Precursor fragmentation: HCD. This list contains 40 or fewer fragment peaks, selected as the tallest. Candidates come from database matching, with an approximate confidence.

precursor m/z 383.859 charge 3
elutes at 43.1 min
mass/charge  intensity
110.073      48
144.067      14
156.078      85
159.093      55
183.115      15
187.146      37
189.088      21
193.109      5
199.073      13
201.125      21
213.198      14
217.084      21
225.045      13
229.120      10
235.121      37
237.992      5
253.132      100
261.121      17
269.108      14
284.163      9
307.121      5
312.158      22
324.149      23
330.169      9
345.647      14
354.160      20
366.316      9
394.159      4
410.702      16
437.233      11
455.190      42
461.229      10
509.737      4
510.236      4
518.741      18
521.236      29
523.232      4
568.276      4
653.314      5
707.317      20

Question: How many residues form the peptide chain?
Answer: The peptide is 9 residues long.

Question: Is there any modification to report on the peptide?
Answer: No, none to report.

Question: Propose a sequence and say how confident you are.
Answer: LDTLWHMPH [high]

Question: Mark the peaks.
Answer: 253.132: y2 | 156.078: y1 | 159.093: imm W | 110.073: imm H | 455.190: internal WHM | 235.121: y2-18 | 521.236: y4 | 324.149: internal WH | 312.158: b3-18 | 189.088: internal DT-28 | 217.084: internal DT | 201.125: a2 | 707.317: y5 | 354.160: y5(2+) | 518.741: y8(2+) | 261.121: y4(2+) | 410.702: y6(2+) | 269.108: internal HM | 199.073: internal DT-18 | 437.233: internal LWH | 229.120: b2 | 461.229: y7(2+) | 330.169: b3 | 510.236: y8-18(2+) isotope | 509.737: y8-18(2+) | 568.276: internal LWHM

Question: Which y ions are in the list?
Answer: y1, y2, y4, y5, y6, y7 and y8.

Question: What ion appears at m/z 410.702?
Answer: m/z 410.702 = y6(2+); the last 6 residues (LWHMPH), charge 2+.

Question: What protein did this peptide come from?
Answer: Cilia- and flagella-associated protein 77 (CFAP77, Q6ZQR2), residues 269 to 277.

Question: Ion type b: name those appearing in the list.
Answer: b2 and b3.